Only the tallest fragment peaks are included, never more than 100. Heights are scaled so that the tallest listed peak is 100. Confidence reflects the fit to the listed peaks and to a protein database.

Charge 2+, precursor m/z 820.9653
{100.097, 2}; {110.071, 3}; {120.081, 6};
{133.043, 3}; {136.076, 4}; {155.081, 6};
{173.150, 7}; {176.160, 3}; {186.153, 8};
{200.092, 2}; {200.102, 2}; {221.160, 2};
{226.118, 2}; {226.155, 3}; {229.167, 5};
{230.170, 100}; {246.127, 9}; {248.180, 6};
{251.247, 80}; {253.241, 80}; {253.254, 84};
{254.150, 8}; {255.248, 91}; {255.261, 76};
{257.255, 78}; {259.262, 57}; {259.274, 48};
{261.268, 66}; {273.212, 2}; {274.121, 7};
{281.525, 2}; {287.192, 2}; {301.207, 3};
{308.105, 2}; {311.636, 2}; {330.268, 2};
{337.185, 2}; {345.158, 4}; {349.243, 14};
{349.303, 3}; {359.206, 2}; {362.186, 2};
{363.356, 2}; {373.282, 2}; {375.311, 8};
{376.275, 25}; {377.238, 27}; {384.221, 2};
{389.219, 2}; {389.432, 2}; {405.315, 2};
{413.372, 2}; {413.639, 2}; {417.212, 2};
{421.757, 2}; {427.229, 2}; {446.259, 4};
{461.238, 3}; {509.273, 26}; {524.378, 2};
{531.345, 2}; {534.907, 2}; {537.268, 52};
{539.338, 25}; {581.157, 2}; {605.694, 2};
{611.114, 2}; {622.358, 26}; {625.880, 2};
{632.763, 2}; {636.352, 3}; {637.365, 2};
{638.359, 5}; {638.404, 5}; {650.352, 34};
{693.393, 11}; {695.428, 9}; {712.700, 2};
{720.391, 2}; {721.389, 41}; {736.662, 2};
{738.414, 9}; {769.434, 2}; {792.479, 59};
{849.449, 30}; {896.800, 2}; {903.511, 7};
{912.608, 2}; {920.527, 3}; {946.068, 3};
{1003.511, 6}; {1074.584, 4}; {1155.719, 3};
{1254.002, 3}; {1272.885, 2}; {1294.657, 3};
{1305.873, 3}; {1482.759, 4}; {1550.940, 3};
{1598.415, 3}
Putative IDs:
* (+229.16)-FC(+57.02)LAQPGVYK(+229.16): high
Chemical formula: C71[13C]8H123N15[15N]2O18S; Mass error: -0.1 ppm; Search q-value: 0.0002; Observed mass: 1639.916 Da; Residues whose order the peaks leave open: none
Annotated peaks:
whole tag: 230.170
y5: 792.479
b2: 537.268
b4: 721.389
b3: 650.352
b5: 849.449
b1: 377.238
a3: 622.358
a2: 509.273
y1: 376.275
y2: 539.338
a1: 349.243
a4: 693.393
y4: 695.428
internal-PGV: 254.150
y6-NH3: 903.511
immonium F: 120.081
y3: 638.404
immonium Y: 136.076
internal-C(+57.02)LA: 345.158
immonium C(cam): 133.043
internal-PGVY: 417.212

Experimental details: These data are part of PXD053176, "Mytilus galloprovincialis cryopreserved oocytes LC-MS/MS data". Species of origin: Mytilus galloprovincialis. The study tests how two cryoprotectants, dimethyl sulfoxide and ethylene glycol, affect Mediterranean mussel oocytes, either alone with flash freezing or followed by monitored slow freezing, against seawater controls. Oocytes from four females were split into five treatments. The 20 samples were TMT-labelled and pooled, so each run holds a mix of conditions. For digestion, trypsin was used. MS instrument: LTQ Orbitrap Elite.